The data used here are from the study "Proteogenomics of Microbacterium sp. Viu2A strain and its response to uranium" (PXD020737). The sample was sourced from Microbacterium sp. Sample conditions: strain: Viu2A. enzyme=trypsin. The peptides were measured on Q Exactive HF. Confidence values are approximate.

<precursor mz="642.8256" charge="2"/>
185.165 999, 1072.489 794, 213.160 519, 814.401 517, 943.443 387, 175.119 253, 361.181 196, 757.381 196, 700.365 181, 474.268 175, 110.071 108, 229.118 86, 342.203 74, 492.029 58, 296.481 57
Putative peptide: IVEEGGPELADR
Est. probability: 0.99
Modified residues: none
Elemental formula: C54H89N15O21
Error: +0.7 ppm
Matched intensity: 95%
Order taken from the database: I1-V2, P7-E8, A10-D11
Peaks accounted for:
185.165 999 <a2>, 1072.489 794 <y10>, 213.160 519 <b2>, 814.401 517 <y8>, 943.443 387 <y9>, 175.119 253 <y1>, 361.181 196 <y3>, 757.381 196 <y7>, 700.365 181 <y6>, 474.268 175 <y4>, 110.071 108 <n/a>, 229.118 86 <VE internal>, 342.203 74 <b3>, 492.029 58 <n/a>, 296.481 57 <n/a>